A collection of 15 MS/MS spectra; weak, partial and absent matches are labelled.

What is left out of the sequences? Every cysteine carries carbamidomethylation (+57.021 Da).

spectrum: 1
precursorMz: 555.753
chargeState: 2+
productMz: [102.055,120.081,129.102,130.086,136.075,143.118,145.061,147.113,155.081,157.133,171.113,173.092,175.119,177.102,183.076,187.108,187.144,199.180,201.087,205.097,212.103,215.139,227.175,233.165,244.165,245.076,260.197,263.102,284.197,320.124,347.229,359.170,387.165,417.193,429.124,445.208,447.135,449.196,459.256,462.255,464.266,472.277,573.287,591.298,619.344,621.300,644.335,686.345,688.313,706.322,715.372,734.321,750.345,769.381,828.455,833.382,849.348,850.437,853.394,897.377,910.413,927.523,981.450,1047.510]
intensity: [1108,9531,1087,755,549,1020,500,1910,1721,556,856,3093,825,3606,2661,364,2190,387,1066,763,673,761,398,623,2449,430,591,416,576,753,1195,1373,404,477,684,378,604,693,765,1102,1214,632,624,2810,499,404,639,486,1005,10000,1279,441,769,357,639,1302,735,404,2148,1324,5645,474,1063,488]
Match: EAGFDEDSIK
Conf.: 99%
Mods: none | Explained intensity: 64% | Residues the ladder does not order: none
Explained peaks:
147.113 y1
260.197 y2
347.229 y3
462.255 y4
591.298 y5
706.322 y6
853.394 y7
910.413 y8
981.450 y9
201.087 b2
129.102 y1-H2O
130.086 y1-NH3
573.287 y5-H2O
688.313 y6-H2O
183.076 b2-H2O
387.165 b4-H2O
102.055 a1
173.092 a2
177.102 int GF-CO
205.097 int GF
245.076 int DE
263.102 int FD
320.124 int GFD
447.135 int DEDS
120.081 F immonium

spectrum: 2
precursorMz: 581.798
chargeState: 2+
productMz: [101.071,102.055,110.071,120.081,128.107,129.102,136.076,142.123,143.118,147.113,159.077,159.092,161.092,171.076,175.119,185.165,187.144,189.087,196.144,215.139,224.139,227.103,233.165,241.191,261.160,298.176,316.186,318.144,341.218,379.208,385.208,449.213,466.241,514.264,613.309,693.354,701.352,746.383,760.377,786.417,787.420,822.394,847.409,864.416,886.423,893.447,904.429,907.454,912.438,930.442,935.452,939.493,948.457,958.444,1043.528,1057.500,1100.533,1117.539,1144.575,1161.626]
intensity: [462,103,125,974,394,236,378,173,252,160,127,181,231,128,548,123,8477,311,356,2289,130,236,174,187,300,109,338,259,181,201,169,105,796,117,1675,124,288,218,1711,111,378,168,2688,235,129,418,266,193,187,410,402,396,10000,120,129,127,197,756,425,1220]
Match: TITSFFSGFR
Conf.: 99%
Mods: none | Explained intensity: 74% | Residues the ladder does not order: T1-I2, G8-F9
Explained peaks:
175.119 y1
379.208 y3
466.241 y4
613.309 y5
760.377 y6
847.409 y7
948.457 y8
215.139 b2
316.186 b3
449.213 y4-NH3
930.442 y8-H2O
1043.528 y9-H2O
298.176 b3-H2O
385.208 b4-H2O
187.144 a2
161.092 int TS-CO
171.076 int TS-H2O
189.087 int TS
120.081 F immonium

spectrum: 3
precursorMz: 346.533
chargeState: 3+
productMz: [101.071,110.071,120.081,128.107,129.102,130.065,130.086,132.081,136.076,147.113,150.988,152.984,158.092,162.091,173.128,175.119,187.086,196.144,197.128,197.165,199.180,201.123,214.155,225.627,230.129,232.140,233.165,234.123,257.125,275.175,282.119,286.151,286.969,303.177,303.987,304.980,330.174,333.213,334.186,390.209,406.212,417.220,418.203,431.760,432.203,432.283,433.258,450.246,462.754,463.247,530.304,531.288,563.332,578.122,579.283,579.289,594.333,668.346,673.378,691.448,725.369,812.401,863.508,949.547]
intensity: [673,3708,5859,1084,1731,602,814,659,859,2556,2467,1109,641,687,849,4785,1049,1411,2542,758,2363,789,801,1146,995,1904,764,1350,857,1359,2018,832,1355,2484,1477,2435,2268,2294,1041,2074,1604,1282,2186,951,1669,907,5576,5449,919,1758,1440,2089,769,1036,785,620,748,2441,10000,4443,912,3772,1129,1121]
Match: ILSGHLANGR
Conf.: 85%
Also possible: ILSGHLNAGR, 15%
Mods: none | Explained intensity: 17% | Residues the ladder does not order: S3-G4, A7-N8
Explained peaks, assuming the first:
175.119 y1
232.140 y2
417.220 y4
530.304 y5
334.186 y6++
406.212 y8++
462.754 y9++
158.092 y1-NH3
199.180 a2
110.071 H immonium

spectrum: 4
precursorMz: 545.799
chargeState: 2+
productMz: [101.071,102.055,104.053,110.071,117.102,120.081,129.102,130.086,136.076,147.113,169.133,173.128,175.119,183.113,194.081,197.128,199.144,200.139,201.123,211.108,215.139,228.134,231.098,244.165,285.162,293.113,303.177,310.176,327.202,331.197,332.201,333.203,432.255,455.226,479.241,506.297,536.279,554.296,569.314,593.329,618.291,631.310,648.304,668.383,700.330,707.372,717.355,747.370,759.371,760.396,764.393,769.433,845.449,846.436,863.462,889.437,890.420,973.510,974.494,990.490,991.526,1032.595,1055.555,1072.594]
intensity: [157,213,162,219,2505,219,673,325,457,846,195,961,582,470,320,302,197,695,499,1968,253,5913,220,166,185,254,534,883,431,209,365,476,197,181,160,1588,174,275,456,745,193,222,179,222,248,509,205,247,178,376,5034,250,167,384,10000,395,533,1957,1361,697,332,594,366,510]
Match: VQVGNSPVYK
Conf.: 99%
Mods: none | Explained intensity: 69% | Residues the ladder does not order: P7-V8
Explained peaks:
147.113 y1
310.176 y2
506.297 y4
593.329 y5
707.372 y6
764.393 y7
863.462 y8
991.526 y9
228.134 b2
327.202 b3
129.102 y1-H2O
130.086 y1-NH3
747.370 y7-NH3
845.449 y8-H2O
846.436 y8-NH3
973.510 y9-H2O
974.494 y9-NH3
211.108 b2-NH3
200.139 a2
169.133 int PV-CO
197.128 int PV
101.071 Q immonium
136.076 Y immonium

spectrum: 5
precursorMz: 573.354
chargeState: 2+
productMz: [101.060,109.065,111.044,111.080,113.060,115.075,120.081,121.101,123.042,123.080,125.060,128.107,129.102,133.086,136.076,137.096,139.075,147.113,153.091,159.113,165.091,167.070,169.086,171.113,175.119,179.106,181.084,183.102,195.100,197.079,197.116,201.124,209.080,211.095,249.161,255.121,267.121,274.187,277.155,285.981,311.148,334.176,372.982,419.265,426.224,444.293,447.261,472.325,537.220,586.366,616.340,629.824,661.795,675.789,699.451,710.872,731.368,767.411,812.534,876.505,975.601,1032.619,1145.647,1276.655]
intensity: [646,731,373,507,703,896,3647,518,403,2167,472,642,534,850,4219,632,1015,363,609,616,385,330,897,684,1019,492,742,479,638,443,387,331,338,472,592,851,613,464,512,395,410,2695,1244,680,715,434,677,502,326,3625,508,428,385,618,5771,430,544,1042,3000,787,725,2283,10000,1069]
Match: LGYLINALLR
Conf.: 99%
Mods: none | Explained intensity: 37% | Residues the ladder does not order: A7-L9
Explained peaks:
175.119 y1
472.325 y4
586.366 y5
699.451 y6
812.534 y7
975.601 y8
1032.619 y9
171.113 b2
334.176 b3
447.261 b4
419.265 a4
136.076 Y immonium

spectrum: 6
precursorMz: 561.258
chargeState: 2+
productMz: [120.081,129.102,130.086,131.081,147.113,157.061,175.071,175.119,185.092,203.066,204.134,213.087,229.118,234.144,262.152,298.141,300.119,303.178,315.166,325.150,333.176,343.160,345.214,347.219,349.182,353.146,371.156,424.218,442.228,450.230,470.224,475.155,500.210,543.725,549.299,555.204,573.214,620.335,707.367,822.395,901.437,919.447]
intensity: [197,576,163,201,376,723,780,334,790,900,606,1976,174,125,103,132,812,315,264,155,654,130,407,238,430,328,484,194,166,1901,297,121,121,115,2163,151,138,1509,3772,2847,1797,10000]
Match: SDPDSAVTSSR
Conf.: 99%
Mods: none | Explained intensity: 83% | Residues the ladder does not order: S1-D2
Explained peaks:
175.119 y1
262.152 y2
349.182 y3
450.230 y4
549.299 y5
620.335 y6
707.367 y7
822.395 y8
919.447 y9
203.066 b2
300.119 b3
573.214 b6
901.437 y9-H2O
555.204 b6-H2O
175.071 a2
185.092 int DP-CO
213.087 int DP
371.156 int PDSA
470.224 int PDSAV

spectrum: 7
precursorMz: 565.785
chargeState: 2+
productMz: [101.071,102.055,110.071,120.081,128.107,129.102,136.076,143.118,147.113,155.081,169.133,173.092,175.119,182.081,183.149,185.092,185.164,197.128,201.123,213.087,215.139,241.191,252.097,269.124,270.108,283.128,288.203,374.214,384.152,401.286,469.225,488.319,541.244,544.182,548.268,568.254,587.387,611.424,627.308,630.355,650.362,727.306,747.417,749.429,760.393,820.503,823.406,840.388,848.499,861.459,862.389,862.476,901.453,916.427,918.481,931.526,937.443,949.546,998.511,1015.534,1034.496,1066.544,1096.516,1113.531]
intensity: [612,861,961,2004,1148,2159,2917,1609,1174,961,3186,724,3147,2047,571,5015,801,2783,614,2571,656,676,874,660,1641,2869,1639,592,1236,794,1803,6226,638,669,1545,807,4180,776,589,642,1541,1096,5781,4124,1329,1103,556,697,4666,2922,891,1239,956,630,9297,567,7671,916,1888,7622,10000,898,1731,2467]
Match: DPGNCVSLLR
Conf.: 99%
Mods: only the fixed ones | Explained intensity: 44% | Residues the ladder does not order: none
Explained peaks:
175.119 y1
288.203 y2
401.286 y3
488.319 y4
587.387 y5
747.417 y6
374.214 y6++
861.459 y7
918.481 y8
1015.534 y9
213.087 b2
270.108 b3
384.152 b4
544.182 b5
901.453 y8-NH3
998.511 y9-NH3
252.097 b3-H2O
185.092 a2
155.081 int PG
201.123 int SL
269.124 int PGN

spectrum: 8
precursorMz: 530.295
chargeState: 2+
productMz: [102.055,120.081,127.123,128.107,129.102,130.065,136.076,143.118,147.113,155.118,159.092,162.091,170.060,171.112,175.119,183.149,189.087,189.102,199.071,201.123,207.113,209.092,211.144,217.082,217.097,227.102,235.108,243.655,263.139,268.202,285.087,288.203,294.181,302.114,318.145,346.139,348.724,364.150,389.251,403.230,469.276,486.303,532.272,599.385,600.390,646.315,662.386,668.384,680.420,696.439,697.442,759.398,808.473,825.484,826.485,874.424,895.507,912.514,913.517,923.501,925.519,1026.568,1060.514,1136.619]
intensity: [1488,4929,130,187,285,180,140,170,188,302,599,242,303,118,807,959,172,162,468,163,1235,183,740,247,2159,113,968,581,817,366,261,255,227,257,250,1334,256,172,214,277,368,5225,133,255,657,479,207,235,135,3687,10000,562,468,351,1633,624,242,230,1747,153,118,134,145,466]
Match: FSEPLPTLR
Conf.: 99%
Mods: none | Explained intensity: 54% | Residues the ladder does not order: none
Explained peaks:
175.119 y1
288.203 y2
389.251 y3
486.303 y4
243.655 y4++
599.385 y5
696.439 y6
348.724 y6++
825.484 y7
912.514 y8
235.108 b2
364.150 b3
469.276 y4-NH3
217.097 b2-H2O
346.139 b3-H2O
207.113 a2
183.149 int PL-CO
189.087 int SE-CO
199.071 int SE-H2O
209.092 int EP-H2O
211.144 int PL
217.082 int SE
227.102 int EP
102.055 E immonium
120.081 F immonium

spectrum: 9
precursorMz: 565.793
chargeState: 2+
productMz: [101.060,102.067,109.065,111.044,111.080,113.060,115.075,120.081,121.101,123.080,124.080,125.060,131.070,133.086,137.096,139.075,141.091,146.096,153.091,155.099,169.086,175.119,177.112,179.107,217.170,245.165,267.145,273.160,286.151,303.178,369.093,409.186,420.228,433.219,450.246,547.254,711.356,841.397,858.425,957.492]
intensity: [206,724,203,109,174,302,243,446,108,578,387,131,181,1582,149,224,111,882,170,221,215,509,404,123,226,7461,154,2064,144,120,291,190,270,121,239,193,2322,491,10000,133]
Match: GKSFFM(ox)KNR
Conf.: 50%
Explained peaks:
175.119 y1
711.356 y5
858.425 y6
273.160 b3
420.228 b4
841.397 y6-NH3
245.165 a3
120.081 F immonium

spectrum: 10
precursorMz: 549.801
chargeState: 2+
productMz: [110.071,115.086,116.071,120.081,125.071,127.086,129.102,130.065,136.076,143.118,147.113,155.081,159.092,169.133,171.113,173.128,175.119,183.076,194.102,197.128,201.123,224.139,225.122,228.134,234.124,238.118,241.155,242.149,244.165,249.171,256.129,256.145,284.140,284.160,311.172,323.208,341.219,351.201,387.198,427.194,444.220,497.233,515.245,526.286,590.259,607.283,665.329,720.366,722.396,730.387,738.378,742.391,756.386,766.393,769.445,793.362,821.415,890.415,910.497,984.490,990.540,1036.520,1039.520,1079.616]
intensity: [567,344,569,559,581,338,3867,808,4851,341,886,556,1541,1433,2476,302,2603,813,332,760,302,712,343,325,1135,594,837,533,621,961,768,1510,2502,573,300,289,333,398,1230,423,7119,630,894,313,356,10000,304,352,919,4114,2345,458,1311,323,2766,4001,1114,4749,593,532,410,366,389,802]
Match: GPTLPTYPPR
Conf.: 90%
Mods: none | Explained intensity: 17% | Residues the ladder does not order: G1-P2, L4-Y7
Explained peaks:
175.119 y1
155.081 b2
256.129 b3
730.387 b7
238.118 b3-H2O
351.201 b4-H2O
127.086 a2
228.134 a3
136.076 Y immonium

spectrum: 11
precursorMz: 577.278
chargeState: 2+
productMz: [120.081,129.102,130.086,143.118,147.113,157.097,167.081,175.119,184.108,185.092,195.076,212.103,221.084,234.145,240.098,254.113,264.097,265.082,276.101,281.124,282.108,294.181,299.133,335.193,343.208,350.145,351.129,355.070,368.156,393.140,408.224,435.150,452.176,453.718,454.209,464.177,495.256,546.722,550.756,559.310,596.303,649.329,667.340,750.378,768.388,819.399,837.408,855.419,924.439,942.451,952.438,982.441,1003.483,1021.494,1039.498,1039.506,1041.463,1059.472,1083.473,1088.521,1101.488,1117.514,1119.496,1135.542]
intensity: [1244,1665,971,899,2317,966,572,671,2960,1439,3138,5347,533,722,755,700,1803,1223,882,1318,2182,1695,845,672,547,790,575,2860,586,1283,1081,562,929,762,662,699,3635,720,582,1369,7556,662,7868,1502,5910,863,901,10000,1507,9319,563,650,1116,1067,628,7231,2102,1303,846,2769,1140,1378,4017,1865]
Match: NPSSTATSNFK
Conf.: 99%
Mods: none | Explained intensity: 68% | Residues the ladder does not order: none
Explained peaks:
147.113 y1
294.181 y2
408.224 y3
495.256 y4
596.303 y5
667.340 y6
768.388 y7
855.419 y8
942.451 y9
1039.506 y10
212.103 b2
299.133 b3
129.102 y1-H2O
130.086 y1-NH3
649.329 y6-H2O
750.378 y7-H2O
837.408 y8-H2O
924.439 y9-H2O
1021.494 y10-H2O
195.076 b2-NH3
281.124 b3-H2O
282.108 b3-NH3
368.156 b4-H2O
184.108 a2
157.097 int PS-CO
167.081 int PS-H2O
185.092 int PS
120.081 F immonium

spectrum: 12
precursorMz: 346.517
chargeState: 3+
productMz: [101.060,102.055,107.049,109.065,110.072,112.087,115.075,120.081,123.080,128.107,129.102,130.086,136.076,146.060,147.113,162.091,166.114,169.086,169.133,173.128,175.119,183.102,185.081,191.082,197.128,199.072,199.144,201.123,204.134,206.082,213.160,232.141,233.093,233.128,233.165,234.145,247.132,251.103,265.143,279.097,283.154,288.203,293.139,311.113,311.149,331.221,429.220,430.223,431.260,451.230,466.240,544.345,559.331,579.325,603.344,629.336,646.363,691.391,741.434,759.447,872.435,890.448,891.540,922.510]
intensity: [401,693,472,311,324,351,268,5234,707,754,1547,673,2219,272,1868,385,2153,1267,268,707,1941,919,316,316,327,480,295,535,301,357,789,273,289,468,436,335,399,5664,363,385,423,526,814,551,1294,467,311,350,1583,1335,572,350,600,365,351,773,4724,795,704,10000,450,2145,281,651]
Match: DYLSLDRR
Conf.: 99%
Mods: none | Explained intensity: 48% | Residues the ladder does not order: L5-D6
Explained peaks:
175.119 y1
331.221 y2
166.114 y2++
559.331 y4
646.363 y5
759.447 y6
922.510 y7
279.097 b2
429.220 y3-NH3
629.336 y5-NH3
741.434 y6-H2O
251.103 a2
173.128 int LS-CO
201.123 int LS
112.087 R-NH3 immonium
136.076 Y immonium

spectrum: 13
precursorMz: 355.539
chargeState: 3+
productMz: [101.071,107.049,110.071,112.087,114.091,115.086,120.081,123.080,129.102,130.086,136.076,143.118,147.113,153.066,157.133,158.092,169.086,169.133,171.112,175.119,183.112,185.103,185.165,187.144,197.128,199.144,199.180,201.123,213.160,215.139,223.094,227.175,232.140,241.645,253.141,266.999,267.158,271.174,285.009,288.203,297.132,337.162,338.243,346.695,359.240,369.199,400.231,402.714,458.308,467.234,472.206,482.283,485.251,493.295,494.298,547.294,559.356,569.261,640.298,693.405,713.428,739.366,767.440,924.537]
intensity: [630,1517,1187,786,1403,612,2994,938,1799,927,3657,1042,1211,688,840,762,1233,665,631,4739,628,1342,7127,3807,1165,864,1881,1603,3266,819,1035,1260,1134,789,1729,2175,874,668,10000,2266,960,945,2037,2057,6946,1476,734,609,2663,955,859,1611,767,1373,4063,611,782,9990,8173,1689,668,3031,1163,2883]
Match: VLLVAPCHR
Conf.: 95%
Mods: only the fixed ones | Explained intensity: 31% | Residues the ladder does not order: V1-L2, C7-H8
Explained peaks:
175.119 y1
472.206 y3
569.261 y4
640.298 y5
739.366 y6
213.160 b2
158.092 y1-NH3
185.165 a2
110.071 H immonium
112.087 R-NH3 immonium

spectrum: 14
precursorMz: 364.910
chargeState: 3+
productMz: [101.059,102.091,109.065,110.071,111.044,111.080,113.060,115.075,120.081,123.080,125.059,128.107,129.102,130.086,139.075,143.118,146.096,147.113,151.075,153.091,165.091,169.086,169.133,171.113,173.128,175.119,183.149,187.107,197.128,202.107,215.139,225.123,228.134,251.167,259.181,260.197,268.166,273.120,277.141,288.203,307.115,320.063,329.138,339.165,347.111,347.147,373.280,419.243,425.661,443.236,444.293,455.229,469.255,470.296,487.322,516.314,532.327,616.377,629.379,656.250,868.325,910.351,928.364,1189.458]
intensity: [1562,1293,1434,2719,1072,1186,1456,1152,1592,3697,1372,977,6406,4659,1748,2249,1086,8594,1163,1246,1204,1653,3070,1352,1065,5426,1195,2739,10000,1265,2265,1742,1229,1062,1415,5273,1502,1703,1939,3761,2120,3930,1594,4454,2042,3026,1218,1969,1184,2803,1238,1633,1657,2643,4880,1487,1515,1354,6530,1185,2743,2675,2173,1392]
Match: no peptide assigned

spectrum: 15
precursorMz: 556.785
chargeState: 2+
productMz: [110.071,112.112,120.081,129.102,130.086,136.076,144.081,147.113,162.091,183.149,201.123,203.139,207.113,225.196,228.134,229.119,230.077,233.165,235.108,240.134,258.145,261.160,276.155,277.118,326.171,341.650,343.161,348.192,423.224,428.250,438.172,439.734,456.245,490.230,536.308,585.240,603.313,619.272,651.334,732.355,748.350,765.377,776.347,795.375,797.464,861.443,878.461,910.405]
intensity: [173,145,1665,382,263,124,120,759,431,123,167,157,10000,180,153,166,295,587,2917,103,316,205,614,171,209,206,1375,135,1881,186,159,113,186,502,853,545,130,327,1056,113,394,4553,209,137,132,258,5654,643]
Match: AYIVEEFNK
Conf.: 50%
Explained peaks:
147.113 y1
765.377 y6
878.461 y7
439.734 y7++
235.108 b2
348.192 b3
129.102 y1-H2O
130.086 y1-NH3
748.350 y6-NH3
861.443 y7-NH3
207.113 a2
201.123 int VE-CO
229.119 int VE
277.118 int EF
120.081 F immonium
136.076 Y immonium

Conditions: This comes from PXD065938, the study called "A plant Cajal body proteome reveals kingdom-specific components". Organism(s): Nicotiana benthamiana. The enzyme used for digestion was trypsin. These are deconvoluted peaks, so an ion of higher charge, the precursor included, can appear at its 1+ m/z.